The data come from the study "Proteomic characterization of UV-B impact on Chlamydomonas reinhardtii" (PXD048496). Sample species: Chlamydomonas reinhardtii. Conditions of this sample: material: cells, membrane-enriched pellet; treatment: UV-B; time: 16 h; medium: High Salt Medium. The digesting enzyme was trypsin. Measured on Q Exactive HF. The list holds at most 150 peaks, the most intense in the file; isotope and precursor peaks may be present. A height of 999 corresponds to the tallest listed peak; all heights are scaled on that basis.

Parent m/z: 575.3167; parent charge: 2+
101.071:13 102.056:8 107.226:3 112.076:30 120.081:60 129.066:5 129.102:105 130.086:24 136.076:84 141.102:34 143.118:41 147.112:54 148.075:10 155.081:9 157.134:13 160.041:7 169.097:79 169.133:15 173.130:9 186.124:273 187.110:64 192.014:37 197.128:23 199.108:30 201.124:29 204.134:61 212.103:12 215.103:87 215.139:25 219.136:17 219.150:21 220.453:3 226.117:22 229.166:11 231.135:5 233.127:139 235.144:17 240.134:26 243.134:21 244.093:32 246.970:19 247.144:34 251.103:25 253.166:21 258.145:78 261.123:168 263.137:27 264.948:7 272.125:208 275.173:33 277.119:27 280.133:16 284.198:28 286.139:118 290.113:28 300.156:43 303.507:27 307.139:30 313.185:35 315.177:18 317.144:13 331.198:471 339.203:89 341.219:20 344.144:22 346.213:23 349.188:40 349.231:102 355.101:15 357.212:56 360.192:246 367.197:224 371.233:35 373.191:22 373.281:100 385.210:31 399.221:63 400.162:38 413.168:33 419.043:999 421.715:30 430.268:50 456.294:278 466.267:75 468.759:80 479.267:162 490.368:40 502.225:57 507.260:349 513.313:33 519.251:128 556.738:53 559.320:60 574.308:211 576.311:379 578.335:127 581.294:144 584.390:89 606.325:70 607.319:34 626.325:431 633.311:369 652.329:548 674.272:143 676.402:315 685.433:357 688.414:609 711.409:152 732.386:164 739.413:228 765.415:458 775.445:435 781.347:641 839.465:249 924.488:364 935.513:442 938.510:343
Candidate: VDGLIADVYGK
Estimated confidence: highly likely
Also possible: -
Elemental formula: C52H84N12O17
Calculated mass: 1148.6077 Da
Precursor mass error: +9.7 ppm
Peak labels: 129.102 y(1)-18; 130.086 y(1)-17; 136.076 imm Y; 147.112 y(1); 186.124 y(2)-18; 187.110 a(2); 204.134 y(2); 215.103 b(2); 272.125 b(3); 349.188 y(3)-18; 357.212 a(4); 367.197 y(3); 385.210 b(4); 466.267 y(4); 581.294 y(5); 652.329 y(6); 765.415 y(7); 935.513 y(9)